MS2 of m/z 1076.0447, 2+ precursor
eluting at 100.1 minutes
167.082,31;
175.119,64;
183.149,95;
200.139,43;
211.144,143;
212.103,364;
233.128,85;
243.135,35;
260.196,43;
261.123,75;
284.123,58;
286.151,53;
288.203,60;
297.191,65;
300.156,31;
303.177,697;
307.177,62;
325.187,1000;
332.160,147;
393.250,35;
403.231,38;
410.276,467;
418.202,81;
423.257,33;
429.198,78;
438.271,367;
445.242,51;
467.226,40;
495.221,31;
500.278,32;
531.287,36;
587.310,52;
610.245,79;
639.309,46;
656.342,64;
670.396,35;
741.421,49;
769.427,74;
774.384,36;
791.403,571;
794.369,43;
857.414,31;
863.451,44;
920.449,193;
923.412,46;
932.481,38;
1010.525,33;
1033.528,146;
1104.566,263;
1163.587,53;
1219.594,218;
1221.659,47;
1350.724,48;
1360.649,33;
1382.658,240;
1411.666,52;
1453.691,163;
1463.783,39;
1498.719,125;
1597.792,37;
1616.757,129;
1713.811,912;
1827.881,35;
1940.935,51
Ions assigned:
| m/z | ion |
|---|---|
| 1221.659 | y10 |
| 1350.724 | y11 |
| 1463.783 | y12 |
| 300.156 | b3 |
| 429.198 | b4 |
| 1498.719 | b13-H2O |
Top hit: ADLEMQIESLKEELAYLK[Formyl]
ID confidence: 0.30

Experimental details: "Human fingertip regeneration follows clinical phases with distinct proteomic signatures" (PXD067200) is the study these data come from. The sample was sourced from Homo sapiens. The sample: material: wound fluid; clinical group: fingertip amputation wound; treatment: silicone finger cap. Digestion enzyme: trypsin. The instrument used was Q Exactive HF.